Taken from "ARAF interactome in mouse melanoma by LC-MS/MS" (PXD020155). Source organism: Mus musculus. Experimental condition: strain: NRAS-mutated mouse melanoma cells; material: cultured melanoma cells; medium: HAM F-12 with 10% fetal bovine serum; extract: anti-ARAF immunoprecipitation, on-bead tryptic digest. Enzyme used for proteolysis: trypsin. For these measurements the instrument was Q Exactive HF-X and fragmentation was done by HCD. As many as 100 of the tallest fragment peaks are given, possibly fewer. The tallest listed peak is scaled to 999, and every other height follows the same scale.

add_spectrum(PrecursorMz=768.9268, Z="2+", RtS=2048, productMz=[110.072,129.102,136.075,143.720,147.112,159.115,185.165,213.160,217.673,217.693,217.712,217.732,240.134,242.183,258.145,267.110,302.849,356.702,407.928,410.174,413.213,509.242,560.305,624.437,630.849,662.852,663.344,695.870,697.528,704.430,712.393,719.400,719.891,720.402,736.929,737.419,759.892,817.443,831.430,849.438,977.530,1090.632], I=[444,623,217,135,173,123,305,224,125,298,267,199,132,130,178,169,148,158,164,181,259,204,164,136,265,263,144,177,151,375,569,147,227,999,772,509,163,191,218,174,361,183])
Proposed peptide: VLSM[Oxidation]LKEPPLHEK
Confidence in the match: almost certain
Runners-up: n/a
Molecular formula: C69H117N17O20S; Calculated monoisotopic mass: 1535.8382 Da; Error: +0.6 ppm; Explained intensity: 58%; Cleavages seen: 8 of 12; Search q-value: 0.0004; Protein: E3 ubiquitin-protein ligase MYCBP2 (Mycbp2, Q7TPH6); Protein positions: 3192-3204; Observed mass: 1535.839 Da; Residues the ladder does not order: S3-M4, P8-L10, H11-E12
What each peak is: y6 (720.402); p-CH4SO^2 (736.929); y1-H2O (129.102); immonium H (110.072); y8 (977.530); a2 (185.165); y11-CH4SO^2 (630.849); y11^2 (662.852); y3 (413.213); b2 (213.160); y7-H2O (831.430); b7 (817.443); y9 (1090.632); y2-H2O (258.145); b12^2 (695.870); y7 (849.438); y1 (147.112); int. HE (267.110); b5 (560.305); y12^2 (719.400); int. LK (242.183)